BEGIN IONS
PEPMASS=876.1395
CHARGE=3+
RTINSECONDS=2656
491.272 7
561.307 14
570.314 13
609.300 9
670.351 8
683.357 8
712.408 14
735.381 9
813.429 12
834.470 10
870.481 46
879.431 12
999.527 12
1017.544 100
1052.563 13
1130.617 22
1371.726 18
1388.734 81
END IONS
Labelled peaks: y6 712.408, y8 870.481, y9 1017.544, y10 1130.617, y13 1388.734, b8 834.470, b9++ 491.272, b10 1052.563, b11++ 570.314, y9-H2O 999.527, y14-H2O++ 735.381, b11-H2O++ 561.307, b14-NH3++ 683.357
Proposed peptide: PPLKTPAEFASVGSNIFGTFGTFLK
Certainty: strong
Mods: none; Calculated mass: 2625.3843 Da; Precursor error: +4.7 ppm; Cleavages seen: 9 of 24; Species: Arabidopsis thaliana

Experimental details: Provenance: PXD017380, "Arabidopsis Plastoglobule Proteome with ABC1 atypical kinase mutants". Sample: Arabidopsis thaliana. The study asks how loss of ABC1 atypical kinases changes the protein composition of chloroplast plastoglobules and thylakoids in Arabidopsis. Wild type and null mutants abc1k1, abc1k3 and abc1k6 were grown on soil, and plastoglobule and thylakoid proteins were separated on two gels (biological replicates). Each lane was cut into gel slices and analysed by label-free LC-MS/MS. Conditions of this sample: strain: Col-0; time: 2.5 weeks growth; medium: soil, 16 hour photoperiod. Digest: trypsin. Spectrometer: Q Exactive.